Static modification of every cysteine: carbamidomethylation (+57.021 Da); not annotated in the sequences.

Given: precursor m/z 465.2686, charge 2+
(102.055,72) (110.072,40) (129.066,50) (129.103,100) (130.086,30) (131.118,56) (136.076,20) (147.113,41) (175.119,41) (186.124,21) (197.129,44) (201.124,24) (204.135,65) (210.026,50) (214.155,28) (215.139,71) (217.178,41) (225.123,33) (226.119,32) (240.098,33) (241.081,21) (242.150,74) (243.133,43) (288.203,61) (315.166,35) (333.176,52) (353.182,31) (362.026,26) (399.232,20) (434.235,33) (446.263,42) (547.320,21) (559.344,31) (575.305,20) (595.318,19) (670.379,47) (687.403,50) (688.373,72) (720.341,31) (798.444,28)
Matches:
#1 LEQLVEAK [almost certain]
Mods: none
Molecular formula: C41H72N10O14
Calculated monoisotopic mass: 928.5229 Da
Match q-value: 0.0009
Taxon: Homo sapiens
Observed mass: 928.523 Da
Annotated peaks: 102.055 [immonium E] | 129.103 [y1-H2O] | 130.086 [y1-NH3] | 147.113 [y1] | 201.124 [y2-NH3] | 215.139 [a2] | 225.123 [b2-H2O] | 243.133 [b2] | 353.182 [b3-H2O] | 446.263 [y4] | 559.344 [y5] | 670.379 [y6-NH3] | 687.403 [y6] | 798.444 [y7-H2O]

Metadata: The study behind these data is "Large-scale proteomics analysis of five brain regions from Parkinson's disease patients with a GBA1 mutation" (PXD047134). The analysed material came from Homo sapiens. Sample conditions: material: brain tissue; clinical group: idiopathic Parkinson's disease. The protease here was trypsin. The instrument in this experiment was Q Exactive HF; ions were fragmented by HCD.